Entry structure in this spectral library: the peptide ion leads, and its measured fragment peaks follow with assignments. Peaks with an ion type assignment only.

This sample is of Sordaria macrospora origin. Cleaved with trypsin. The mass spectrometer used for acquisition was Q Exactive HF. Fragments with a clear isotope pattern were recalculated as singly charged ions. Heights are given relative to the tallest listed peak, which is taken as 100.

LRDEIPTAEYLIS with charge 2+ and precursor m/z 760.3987
[136.076,100%] (imm. Y)
[181.097,6%] (internal PT-18)
[199.109,2%] (internal PT)
[201.087,3%] (internal AE)
[201.123,2%] (y2-18)
[219.135,7%] (y2)
[399.185,5%] (internal PTAE)
[514.261,6%] (b4)
[627.348,16%] (b5)
[825.445,2%] (b7)
[896.491,3%] (b8)
[1025.527,30%] (b9)
[1188.585,13%] (b10)
[1301.676,7%] (b11)
Reliability: fairly high

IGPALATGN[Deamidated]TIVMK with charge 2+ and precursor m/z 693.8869
[129.103,100%] (y1-18)
[130.087,39%] (y1-17)
[143.119,10%] (a2)
[147.113,93%] (y1)
[226.119,68%] (internal GPA)
[268.165,44%] (b3)
[278.154,33%] (y2)
[282.181,36%] (internal PAL)
[311.209,75%] (a4)
[339.202,53%] (b4)
[377.221,30%] (y3)
[591.356,35%] (y5)
[706.381,9%] (y6)
[763.403,33%] (y7)
[864.452,54%] (y8)
[935.488,83%] (y9)
[1048.565,19%] (y10)
Reliability: high